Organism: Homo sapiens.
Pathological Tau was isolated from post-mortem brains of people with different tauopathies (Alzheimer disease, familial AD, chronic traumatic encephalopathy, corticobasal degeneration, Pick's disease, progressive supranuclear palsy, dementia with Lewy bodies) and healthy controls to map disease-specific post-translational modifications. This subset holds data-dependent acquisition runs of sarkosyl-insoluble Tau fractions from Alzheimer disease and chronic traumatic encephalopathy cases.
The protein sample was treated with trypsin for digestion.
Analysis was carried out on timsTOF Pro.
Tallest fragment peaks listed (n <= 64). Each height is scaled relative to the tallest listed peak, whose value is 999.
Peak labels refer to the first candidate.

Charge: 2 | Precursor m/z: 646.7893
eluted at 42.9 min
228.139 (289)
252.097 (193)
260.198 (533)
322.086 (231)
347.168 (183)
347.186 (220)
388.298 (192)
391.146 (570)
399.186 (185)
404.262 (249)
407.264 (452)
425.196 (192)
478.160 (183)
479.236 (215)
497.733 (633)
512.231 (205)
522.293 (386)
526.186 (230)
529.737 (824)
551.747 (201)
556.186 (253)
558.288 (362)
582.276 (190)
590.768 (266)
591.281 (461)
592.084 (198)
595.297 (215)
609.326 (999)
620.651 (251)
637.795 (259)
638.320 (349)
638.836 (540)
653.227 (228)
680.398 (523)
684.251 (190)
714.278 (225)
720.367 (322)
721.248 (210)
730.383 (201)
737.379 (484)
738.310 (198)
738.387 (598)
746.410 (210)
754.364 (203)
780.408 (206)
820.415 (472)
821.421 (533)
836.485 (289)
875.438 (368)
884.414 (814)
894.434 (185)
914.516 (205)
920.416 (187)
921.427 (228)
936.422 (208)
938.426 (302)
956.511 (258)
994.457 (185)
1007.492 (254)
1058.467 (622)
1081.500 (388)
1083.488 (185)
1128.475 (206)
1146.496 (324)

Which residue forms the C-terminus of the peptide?
Lysine, written K.

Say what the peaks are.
{"y2": 260.198, "b3-18": 391.146, "y3": 407.264, "internal M(ox)QSD": 478.160, "y4": 522.293, "y8^2": 529.737, "b4": 556.186, "y5": 609.326, "b5": 684.251, "y6-17": 720.367, "y6": 737.379, "y7": 884.414, "y8": 1058.467, "y9-64": 1081.500, "y9-17": 1128.475}

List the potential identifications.
FSC(pam)M(ox)QSDFLK
Probability: 99%

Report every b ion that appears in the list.
b4 and b5.

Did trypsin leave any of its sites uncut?
It has none.